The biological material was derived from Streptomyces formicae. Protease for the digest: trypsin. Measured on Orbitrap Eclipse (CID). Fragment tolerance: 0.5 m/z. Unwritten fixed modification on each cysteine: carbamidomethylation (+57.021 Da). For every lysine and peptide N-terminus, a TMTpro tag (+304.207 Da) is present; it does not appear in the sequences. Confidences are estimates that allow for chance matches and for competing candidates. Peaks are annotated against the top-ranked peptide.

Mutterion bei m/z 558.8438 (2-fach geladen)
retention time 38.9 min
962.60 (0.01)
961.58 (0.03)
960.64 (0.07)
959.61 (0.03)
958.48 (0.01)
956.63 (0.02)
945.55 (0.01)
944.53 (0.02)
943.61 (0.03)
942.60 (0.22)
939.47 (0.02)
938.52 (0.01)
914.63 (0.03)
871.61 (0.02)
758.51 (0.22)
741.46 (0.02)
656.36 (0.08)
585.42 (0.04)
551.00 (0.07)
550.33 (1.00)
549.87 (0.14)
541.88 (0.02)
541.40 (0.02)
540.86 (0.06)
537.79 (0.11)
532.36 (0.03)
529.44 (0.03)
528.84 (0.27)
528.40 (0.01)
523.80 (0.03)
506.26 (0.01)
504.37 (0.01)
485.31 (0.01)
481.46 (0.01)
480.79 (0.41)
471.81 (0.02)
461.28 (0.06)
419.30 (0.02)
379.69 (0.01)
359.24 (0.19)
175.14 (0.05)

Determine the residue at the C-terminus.
Arginine, R.

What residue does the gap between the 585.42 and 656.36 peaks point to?
The gap is 70.94, which matches alanine (A), residue mass 71.04.

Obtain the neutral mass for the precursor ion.
1115.673 Da. Working: subtract the proton mass 1.00728 from the m/z, then multiply by 2.

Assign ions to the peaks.
* 175.14 = y1
* 359.24 = y3
* 585.42 = y5
* 656.36 = y6
* 461.28 = b1
* 532.36 = b2
* 758.51 = b4
* 942.60 = b6
* 471.81 = b6^2
* 504.37 = a2
* 914.63 = a6
* 550.33 = p-H2O^2
* 943.61 = b6 M+1

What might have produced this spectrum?
RAPELAR (probable); or RAPEALR (unlikely)
The evidence is split between these peptides.